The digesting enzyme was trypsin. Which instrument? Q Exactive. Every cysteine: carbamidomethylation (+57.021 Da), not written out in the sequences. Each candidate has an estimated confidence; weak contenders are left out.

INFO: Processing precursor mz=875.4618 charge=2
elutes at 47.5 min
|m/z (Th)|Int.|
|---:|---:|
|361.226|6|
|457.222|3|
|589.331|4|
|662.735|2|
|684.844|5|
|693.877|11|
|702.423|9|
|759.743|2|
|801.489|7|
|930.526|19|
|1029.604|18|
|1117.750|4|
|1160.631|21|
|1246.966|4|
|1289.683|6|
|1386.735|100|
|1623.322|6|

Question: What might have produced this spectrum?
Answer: TYVPEMVEVLIDSVR
Chance of being right: 0.99

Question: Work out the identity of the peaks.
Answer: y12+ = 1386.735, y10+ = 1160.631, y8+ = 930.526, y9+ = 1029.604, y12++ = 693.877, y6+ = 702.423, y7+ = 801.489, y11+ = 1289.683, y3+ = 361.226, y5+ = 589.331

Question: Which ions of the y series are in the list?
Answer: y3, y5, y6, y7, y8, y9, y10, y11 and y12.

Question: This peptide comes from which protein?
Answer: Probable mitochondrial-processing peptidase subunit alpha-1, mitochondrial (MPPalpha1, Q9ZU25), residues 168 to 182 (shared; other genes: 5).

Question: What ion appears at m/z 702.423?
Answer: mz=702.423; ion=y6+; description=the last 6 residues (LIDSVR), charge 1+

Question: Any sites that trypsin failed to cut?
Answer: It has none.